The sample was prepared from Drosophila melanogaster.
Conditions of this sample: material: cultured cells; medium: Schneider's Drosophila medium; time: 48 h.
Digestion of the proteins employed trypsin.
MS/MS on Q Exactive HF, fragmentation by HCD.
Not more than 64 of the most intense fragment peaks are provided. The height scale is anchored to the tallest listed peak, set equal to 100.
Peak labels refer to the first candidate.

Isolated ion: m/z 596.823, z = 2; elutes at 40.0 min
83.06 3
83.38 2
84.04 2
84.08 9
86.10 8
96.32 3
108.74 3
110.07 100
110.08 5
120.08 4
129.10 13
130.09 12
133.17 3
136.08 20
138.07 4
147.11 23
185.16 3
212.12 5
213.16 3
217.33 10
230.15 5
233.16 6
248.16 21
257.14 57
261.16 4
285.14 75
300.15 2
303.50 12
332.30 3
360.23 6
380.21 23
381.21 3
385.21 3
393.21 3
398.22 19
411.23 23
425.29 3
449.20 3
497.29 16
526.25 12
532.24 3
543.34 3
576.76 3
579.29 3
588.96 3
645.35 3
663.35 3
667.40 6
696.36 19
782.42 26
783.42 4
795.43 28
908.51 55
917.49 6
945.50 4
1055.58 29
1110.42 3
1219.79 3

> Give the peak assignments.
[(84.08, "imm K-NH3"), (86.10, "imm L/I"), (110.07, "imm H"), (120.08, "imm F"), (129.10, "y1-H2O"), (130.09, "y1-NH3"), (136.08, "imm Y"), (147.11, "y1"), (185.16, "int IV-CO"), (213.16, "int IV"), (230.15, "y2-H2O"), (233.16, "int FI-CO"), (248.16, "y2"), (257.14, "a2"), (261.16, "int FI"), (285.14, "b2"), (360.23, "int FIV"), (380.21, "b3-H2O"), (385.21, "int VVAD"), (393.21, "y3-H2O"), (398.22, "b3"), (411.23, "y3"), (497.29, "b4"), (526.25, "y4"), (667.40, "b6"), (696.36, "y6"), (782.42, "b7"), (795.43, "y7"), (908.51, "y8"), (1055.58, "y9")]

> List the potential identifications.
HFIVVADYTK
Probability: 99%

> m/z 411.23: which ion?
Identity of m/z 411.23: y3 - the last 3 residues (YTK), charge 1+.